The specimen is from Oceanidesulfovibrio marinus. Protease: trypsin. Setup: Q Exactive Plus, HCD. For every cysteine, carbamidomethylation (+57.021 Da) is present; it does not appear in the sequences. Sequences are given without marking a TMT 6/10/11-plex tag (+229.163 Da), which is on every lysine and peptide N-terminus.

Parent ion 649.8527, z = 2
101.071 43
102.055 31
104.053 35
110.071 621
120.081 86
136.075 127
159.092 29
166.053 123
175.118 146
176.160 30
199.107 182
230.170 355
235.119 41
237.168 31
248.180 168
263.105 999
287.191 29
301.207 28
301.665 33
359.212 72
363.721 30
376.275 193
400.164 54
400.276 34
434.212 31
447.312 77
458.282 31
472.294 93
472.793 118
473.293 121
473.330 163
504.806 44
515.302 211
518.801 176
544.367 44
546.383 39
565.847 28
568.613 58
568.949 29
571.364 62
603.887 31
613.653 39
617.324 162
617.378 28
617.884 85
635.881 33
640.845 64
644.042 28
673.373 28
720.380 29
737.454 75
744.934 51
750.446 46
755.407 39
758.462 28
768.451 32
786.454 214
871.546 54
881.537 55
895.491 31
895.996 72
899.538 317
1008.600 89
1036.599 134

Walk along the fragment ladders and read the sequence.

With m/z 649.8527 and charge 2+, the precursor has a neutral mass of 1297.691 Da.

y-ion series, C-terminus onward, starting at 19.018 (water plus a proton):
y1 166.053: +147.035 = M(+15.99)
y2 263.105: +97.052 = P
y3 400.164: +137.059 = H
End of the y ladder to MH+: 898.53 = a gap, left open

Take a proton (1.007) as the start and read the b series from the N-terminus:
b1 359.212: +358.205 = E with the terminal +229.16
b2 472.294: +113.082 = L/I
b3 571.364: +99.070 = V
b ion 786.454: +215.090 = a gap that fits N + T, or Q + S (order open)
b ion 899.538: +113.084 = L/I
b ion 1036.599: +137.061 = H
Mass difference, last b ion to MH+ minus H2O: 244.09 = a gap that fits D + E, or M(+15.99) + P (order open)

Together the steps give ELV{215.090}LHPM(+15.99), with each open stretch written as its mass. L stands for leucine or isoleucine, which have the same mass.

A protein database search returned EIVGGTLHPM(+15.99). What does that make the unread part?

GGT weighs 215.091, for the gap of 215.090.
Peptide mass: 1297.690 Da (calculated).

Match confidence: secure, 99%
Ion assignments: 166.053 (y1), 263.105 (y2), 400.164 (y3), 359.212 (b1), 472.294 (b2), 571.364 (b3), 786.454 (b6), 899.538 (b7), 1036.599 (b8), 518.801 (b8++), 199.107 (y2-CH4SO), 768.451 (b6-H2O), 758.462 (a6), 871.546 (a7), 1008.600 (a8), 640.845 (precursor-H2O++), 235.119 (HP internal), 102.055 (imm E), 104.053 (imm M), 110.071 (imm H), 230.170 (intact tag)